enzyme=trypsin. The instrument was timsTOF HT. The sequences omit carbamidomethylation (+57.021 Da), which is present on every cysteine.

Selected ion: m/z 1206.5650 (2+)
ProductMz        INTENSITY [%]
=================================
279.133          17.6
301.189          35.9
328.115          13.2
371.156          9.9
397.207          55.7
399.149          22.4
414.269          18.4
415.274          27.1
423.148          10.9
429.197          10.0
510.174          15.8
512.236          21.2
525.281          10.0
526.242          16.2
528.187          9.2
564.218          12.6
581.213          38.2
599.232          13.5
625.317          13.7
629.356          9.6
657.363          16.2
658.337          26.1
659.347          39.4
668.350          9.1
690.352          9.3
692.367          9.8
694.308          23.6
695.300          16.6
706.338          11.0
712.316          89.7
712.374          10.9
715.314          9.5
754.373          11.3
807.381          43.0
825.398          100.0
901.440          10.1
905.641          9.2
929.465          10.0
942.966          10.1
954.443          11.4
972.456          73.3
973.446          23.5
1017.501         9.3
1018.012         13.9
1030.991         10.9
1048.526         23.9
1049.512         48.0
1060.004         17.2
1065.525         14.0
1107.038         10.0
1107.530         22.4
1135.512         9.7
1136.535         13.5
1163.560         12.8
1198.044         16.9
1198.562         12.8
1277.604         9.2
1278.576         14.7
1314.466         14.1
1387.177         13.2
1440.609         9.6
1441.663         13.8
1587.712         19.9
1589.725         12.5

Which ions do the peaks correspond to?
301.19 (y3); 414.27 (y4); 658.34 (y6); 1048.53 (y9); 1163.56 (y10); 1277.60 (y11); 1587.71 (y13); 942.97 (y16++); 528.19 (b5); 599.23 (b6); 712.32 (b7); 825.40 (b8); 972.46 (b9); 1135.51 (b10); 510.17 (b5-H2O); 581.21 (b6-H2O); 694.31 (b7-H2O); 807.38 (b8-H2O); 954.44 (b9-H2O); 1107.53 (a10); 1198.04 (p-NH3++); 328.12 (int. DPD); 397.21 (int. PDAL); 399.15 (int. ADPD)

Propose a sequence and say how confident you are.
1) EADPDALLFYNDYNIEDLGPK, 99%

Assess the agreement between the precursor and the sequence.
The mass error is -0.6 ppm, as the calculated m/z is 1206.5657.